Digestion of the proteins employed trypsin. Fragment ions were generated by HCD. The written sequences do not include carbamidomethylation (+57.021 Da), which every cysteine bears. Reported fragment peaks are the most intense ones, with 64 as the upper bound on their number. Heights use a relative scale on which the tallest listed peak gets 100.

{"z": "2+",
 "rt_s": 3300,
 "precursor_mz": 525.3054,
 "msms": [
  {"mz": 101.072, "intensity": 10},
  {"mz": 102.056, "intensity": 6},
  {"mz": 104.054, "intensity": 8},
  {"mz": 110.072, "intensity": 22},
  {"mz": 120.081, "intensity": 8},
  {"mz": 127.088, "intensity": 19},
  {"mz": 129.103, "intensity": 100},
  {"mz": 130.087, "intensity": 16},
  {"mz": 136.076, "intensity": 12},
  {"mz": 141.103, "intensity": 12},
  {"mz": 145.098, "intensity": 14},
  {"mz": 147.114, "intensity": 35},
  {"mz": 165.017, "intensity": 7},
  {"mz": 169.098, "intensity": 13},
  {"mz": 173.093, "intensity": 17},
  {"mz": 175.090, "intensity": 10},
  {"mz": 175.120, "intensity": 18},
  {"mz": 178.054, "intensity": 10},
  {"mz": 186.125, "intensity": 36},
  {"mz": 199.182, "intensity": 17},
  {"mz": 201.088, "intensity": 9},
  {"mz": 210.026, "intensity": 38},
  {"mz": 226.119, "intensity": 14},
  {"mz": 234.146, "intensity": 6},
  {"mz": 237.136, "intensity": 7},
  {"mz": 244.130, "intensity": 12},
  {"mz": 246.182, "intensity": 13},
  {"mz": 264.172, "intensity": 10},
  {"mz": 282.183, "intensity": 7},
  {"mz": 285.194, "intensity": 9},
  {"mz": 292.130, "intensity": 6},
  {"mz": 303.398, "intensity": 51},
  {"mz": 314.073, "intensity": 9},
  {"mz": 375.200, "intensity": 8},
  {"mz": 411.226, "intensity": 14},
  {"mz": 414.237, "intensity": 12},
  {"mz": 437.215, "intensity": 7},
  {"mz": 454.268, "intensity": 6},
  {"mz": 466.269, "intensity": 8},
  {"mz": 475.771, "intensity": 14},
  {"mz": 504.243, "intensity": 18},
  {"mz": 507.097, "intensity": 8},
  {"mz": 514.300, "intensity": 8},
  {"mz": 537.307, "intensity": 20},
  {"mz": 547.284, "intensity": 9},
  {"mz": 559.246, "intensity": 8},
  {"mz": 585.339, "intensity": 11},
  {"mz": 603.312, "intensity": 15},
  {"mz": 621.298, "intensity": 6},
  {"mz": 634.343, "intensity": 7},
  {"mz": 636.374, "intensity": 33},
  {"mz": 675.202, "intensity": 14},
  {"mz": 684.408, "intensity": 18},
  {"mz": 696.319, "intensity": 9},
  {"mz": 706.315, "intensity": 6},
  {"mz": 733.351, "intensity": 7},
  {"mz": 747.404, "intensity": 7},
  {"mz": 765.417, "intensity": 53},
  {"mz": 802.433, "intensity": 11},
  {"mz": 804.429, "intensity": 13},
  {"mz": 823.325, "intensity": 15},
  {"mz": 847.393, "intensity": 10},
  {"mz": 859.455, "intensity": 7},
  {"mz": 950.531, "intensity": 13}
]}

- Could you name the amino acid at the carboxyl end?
  Lysine, written K.

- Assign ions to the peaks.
  147.11: y1 | 246.18: y2 | 466.27: y4 | 537.31: y5 | 636.37: y6 | 765.42: y7 | 950.53: y9 | 475.77: y9^2 | 285.19: b3 | 414.24: b4 | 804.43: b8 | 130.09: y1-NH3 | 747.40: y7-H2O | 129.10: a2 | 292.13: internal AGY | 102.06: E immonium | 136.08: Y immonium

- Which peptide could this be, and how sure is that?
  VGKEVAGYVK
Confidence: 99%
Next best: none found